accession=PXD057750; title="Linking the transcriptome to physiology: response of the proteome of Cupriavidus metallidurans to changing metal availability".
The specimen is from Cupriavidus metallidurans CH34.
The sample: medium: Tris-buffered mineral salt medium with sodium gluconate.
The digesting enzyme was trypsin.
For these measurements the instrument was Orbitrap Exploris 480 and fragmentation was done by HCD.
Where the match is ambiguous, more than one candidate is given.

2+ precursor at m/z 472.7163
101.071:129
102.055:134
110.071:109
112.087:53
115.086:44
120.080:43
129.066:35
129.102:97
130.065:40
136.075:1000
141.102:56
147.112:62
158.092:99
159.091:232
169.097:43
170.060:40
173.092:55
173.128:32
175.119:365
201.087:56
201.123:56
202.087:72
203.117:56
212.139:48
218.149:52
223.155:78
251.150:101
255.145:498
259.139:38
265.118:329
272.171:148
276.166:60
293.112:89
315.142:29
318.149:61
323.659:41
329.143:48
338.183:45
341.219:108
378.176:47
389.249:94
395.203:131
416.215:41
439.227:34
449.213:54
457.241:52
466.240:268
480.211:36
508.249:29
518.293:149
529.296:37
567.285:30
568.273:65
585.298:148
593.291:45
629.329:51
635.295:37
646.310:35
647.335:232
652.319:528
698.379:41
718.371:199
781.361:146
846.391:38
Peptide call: YEWAGYR
ID confidence: very high
Close rivals: none close
Chemical formula: C45H57N11O12; Theoretical neutral mass: 943.4188 Da; Precursor error: -0.8 ppm; Share of listed intensity explained: 53%; Bonds covered: 6 of 6; Protein: Penicillin amidase (Peptidase S45) (Rmet_5635, Q1LBI2); Residues: 493-499; Species: Cupriavidus metallidurans; Measured neutral mass: 943.418 Da
Annotated peaks:
101.071	int(AG-CO)
102.055	immonium E
112.087	immonium R-NH3
129.066	int(AG)
136.075	immonium Y
158.092	y1-NH3
159.091	immonium W
175.119	y1
265.118	a2
293.112	b2
315.142	int(WAG)
318.149	y5-NH3++
338.183	y2
378.176	y3-NH3
395.203	y3
449.213	y4-NH3
466.240	y4
635.295	y5-NH3
652.319	y5
781.361	y6
Likely co-fragmented peptide: KQAEQIAEELTR, charge 3, m/z 472.59; its peaks: y2 276.166, y3 389.249, b4 457.241, y4 518.293, b5 585.298, y5 647.335, b6 698.379, y6 718.371